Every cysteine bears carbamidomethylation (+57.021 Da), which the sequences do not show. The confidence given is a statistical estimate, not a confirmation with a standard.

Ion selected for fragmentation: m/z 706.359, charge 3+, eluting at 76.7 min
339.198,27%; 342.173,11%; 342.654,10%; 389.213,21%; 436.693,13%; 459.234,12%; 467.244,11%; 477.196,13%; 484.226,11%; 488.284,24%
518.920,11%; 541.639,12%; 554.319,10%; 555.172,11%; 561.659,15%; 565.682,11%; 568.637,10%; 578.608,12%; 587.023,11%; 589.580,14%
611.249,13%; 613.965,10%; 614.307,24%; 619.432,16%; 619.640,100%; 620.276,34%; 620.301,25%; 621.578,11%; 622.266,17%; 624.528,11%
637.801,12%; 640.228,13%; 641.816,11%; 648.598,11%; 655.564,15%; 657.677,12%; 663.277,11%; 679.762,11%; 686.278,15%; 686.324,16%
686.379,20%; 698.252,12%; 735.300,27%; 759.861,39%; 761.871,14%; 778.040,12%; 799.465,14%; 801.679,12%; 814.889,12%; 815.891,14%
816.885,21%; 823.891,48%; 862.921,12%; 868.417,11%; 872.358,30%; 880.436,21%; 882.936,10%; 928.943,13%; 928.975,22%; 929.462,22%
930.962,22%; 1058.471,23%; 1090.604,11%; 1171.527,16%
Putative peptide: FLPLQFVTLSVHDAENMR
Reliability: 0.90
PTMs: none
Chemical formula: C96H149N25O27S
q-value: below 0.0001
Precursor neutral mass: 2116.055 Da
Residues the ladder does not order: F1-L2, V7-T8, S10-V11, A14-R18
Peak labels: 339.198 int PLQ; 389.213 int LQF; 436.693 y7^2; 488.284 int LQFV; 619.640 y16^3; 620.276 y5; 686.324 y12^2; 686.379 int PLQFVT; 735.300 y6; 759.861 y13^2; 814.889 y14-H2O^2; 823.891 y14^2; 872.358 y7; 880.436 y15^2; 928.975 y16^2; 1058.471 y9; 1171.527 y10

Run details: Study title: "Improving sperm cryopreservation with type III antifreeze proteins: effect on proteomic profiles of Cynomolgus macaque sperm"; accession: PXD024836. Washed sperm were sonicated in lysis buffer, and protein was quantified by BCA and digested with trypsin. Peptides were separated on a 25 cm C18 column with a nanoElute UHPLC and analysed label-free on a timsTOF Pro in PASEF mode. Recorded for this sample: organism: Macaca fascicularis; material: sperm. Proteins were subjected to digestion with trypsin. Source instrument: timsTOF Pro.